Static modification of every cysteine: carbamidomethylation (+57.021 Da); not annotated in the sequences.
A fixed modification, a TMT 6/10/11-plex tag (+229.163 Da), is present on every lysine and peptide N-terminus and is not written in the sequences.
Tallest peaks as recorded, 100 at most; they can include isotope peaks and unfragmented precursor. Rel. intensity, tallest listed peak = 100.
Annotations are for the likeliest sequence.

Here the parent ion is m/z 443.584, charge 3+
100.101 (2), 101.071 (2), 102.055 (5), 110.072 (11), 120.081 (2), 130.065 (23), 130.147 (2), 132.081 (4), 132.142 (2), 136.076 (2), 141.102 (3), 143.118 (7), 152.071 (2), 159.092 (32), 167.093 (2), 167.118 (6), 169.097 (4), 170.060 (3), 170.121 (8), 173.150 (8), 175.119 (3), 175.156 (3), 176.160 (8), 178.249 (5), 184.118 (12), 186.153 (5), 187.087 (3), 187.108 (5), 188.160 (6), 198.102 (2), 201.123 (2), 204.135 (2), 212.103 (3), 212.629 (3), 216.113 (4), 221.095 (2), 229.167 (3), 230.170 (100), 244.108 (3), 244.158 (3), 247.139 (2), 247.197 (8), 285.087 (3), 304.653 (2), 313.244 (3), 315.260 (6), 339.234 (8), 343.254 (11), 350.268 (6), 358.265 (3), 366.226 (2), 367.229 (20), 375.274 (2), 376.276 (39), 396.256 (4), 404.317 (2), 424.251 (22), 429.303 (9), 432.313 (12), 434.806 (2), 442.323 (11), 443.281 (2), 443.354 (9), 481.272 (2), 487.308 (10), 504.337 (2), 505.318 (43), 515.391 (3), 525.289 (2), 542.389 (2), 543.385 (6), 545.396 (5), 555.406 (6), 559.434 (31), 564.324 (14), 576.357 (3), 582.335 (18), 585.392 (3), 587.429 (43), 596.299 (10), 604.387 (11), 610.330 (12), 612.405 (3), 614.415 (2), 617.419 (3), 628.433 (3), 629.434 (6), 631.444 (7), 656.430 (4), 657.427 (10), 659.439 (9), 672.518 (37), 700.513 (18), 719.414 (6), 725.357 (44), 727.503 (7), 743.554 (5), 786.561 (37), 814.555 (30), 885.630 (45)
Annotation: 376.276: y1 +K; 505.318: y2 +E; 604.387: y3 +V; 719.414: y4 +D; 367.229: b1 +H; 184.118: b1^2; 424.251: b2 +G; 212.629: b2^2; 610.330: b3 +W; 725.357: b4 +D; 358.265: y1-18; 487.308: y2-18; 244.158: y2-18^2; 339.234: a1; 396.256: a2; 582.335: a3; 102.055: immonium E; 110.072: immonium H; 159.092: immonium W; 230.170: whole tag; 130.147: reporter ion
Best match: HGWDVEK
Confidence: very strong, 99%
Other possibilities: nothing close
Molecular formula: C55[13C]8H95N13[15N]2O16
Calculated monoisotopic mass: 1327.7290 Da
Bonds covered: 6 of 6
Protein's organism: Homo sapiens
Neutral mass: 1327.730 Da

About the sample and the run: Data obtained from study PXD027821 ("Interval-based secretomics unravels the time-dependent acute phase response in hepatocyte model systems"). The sample originates from Homo sapiens. The sample: material: secretome (cell culture supernatant). Protease for the digest: trypsin. MS used: Q Exactive.